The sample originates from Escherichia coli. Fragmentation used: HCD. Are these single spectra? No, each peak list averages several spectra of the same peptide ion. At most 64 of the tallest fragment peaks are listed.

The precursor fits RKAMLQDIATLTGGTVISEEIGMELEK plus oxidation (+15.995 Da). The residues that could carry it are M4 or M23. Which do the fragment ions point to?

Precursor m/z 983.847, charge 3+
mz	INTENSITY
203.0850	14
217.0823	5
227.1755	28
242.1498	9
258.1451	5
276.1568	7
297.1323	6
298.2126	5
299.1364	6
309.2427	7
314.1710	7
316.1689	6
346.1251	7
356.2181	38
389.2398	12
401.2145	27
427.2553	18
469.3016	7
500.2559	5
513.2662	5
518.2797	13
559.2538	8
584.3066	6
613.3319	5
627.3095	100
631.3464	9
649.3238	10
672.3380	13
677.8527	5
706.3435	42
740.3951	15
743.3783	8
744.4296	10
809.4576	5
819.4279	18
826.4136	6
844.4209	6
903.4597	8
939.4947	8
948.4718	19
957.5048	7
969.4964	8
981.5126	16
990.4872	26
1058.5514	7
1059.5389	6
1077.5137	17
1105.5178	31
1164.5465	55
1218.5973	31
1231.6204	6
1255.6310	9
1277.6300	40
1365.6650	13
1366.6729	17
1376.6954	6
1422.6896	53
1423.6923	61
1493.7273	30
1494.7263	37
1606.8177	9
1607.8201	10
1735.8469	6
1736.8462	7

The site is M4: RKAM[Oxidation]LQDIATLTGGTVISEEIGMELEK. M4 fits y6+ at 706.3435, y10+ at 1164.5465 and y11+ at 1277.6300; the alternative, M23, fails to.

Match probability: 99%
Labelled peaks: 1164.5465 (y10+) | 706.3435 (y6+) | 1277.6300 (y11+) | 401.2145 (y7-H2O++) | 948.4718 (y8+) | 819.4279 (y7+) | 1077.5137 (y9+) | 518.2797 (y4+) | 389.2398 (y3+) | 649.3238 (y5+) | 903.4597 (y17++) | 276.1568 (y2+) | 346.1251 (int(SEE)) | 1376.6954 (y12+) | 258.1451 (y2-H2O+)